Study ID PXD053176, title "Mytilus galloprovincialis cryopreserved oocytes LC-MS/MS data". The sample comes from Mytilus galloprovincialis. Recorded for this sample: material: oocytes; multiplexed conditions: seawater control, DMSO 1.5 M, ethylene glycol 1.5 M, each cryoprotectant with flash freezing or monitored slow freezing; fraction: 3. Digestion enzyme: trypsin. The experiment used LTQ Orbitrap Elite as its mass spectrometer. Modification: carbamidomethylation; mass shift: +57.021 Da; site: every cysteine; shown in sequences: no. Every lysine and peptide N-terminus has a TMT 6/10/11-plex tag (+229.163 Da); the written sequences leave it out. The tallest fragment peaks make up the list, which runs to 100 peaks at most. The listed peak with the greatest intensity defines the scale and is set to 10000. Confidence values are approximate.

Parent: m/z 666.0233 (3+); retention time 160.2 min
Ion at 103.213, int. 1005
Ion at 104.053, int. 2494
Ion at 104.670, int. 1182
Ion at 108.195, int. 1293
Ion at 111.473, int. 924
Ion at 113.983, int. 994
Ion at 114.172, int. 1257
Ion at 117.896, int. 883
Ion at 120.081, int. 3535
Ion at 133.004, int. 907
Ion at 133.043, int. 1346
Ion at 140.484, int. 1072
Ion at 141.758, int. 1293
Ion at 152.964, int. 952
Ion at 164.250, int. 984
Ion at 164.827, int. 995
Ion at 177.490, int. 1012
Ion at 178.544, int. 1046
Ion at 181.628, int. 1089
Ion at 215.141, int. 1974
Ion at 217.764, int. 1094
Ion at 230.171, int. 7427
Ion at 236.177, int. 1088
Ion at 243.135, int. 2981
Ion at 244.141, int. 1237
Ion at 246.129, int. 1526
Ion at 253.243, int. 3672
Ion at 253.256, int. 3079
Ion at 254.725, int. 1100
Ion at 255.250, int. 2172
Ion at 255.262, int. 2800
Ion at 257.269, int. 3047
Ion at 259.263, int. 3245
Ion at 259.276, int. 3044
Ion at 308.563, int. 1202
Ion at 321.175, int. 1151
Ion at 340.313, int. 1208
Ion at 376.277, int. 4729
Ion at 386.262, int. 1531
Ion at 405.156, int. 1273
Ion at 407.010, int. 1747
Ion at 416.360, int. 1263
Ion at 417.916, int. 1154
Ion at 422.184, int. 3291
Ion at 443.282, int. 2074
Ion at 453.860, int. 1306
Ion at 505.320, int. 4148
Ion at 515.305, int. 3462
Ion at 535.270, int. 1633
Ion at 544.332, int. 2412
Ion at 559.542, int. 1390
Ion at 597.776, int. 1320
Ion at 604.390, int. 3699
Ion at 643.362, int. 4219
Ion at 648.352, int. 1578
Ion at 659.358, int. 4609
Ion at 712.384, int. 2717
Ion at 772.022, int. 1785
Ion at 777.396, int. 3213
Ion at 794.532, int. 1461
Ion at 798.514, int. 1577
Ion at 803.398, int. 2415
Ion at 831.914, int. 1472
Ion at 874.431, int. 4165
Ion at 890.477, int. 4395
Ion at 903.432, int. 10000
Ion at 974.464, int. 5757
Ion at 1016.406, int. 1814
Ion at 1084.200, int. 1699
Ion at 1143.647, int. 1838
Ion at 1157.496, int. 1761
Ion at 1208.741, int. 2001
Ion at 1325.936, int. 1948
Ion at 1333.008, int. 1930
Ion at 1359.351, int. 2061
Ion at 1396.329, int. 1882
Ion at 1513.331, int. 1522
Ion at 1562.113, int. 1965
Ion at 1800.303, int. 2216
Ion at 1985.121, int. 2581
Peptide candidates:
1. EGVQCAFEELVEK	0.99
Theoretical neutral mass: 1995.0389 Da
Share of listed intensity explained: 22%
Bonds covered: 7 of 12
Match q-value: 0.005
Measured neutral mass: 1995.048 Da
Order not shown by the fragments: E1-V3, F7-L10
Peak labels: Imm-F = 120.081, Imm-C(cam) = 133.043, whole tag = 230.171, y1 = 376.277, y2 = 505.320, b3 = 515.305, y3 = 604.390, b4 = 643.362, b5 = 803.398, b6 = 874.431
Looks chimeric with: GVGTDEDAMIEILCSR [z=3] - b2 = 386.262, y3 = 422.184, b3 = 443.282, y4 = 535.270, b4 = 544.332, y5 = 648.352, b5 = 659.358, y6 = 777.396, y7 = 890.477, b7 = 903.432, b8 = 974.464